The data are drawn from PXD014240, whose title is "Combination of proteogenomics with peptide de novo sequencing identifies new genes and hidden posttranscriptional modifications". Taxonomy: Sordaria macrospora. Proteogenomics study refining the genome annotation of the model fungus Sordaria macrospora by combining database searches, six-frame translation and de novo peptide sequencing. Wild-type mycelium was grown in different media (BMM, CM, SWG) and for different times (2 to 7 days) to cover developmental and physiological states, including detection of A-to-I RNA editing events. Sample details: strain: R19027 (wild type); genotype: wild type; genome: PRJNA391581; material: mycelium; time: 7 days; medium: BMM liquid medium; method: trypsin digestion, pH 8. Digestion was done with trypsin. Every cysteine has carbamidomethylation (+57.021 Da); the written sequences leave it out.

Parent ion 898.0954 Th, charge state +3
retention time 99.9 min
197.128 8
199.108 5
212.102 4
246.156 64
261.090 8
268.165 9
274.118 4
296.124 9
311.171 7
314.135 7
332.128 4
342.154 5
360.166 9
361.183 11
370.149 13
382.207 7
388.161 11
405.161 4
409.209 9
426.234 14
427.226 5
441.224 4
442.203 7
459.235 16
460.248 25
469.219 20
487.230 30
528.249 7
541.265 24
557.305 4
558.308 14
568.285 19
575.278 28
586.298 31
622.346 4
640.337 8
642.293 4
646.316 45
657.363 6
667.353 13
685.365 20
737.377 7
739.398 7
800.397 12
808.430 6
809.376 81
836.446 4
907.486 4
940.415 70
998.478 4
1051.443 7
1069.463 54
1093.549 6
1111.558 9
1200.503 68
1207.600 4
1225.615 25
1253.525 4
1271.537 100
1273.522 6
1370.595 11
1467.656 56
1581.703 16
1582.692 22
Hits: {"GGSWVVVDPTINPVAMEMYADVDAR": 0.99}
PTMs: none; Theoretical neutral mass: 2691.2673 Da; Precursor error: -1.1 ppm; Bond coverage: 19 of 24; Protein match: Biotin carboxylase (SMACR_09567, A0A8S8ZG96); Taxon: Sordaria macrospora; Order not fixed by the main ion series: G1-W4, P9-T10, A24-R25
Matched peaks:
internal PV 197.128
internal PT 199.108
internal NP 212.102
y2 246.156
internal ME 261.090
internal PVA 268.165
internal SW 274.118
internal DPT-H2O 296.124
internal NPV 311.171
internal DPT 314.135
internal AME 332.128
a4 360.166
y3 361.183
b4-H2O 370.149
internal NPVA 382.207
b4 388.161
internal PTIN 426.234
a5 459.235
y4 460.248
b5-H2O 469.219
b5 487.230
internal PVAME 528.249
b6-H2O 568.285
y5 575.278
b6 586.298
y6 646.316
b7-H2O 667.353
b7 685.365
b8 800.397
y7 809.376
y8 940.415
b10 998.478
y9-H2O 1051.443
y9 1069.463
y10 1200.503
b12-H2O 1207.600
b12 1225.615
y11-H2O 1253.525
y11 1271.537
y12 1370.595
y13 1467.656
y14 1581.703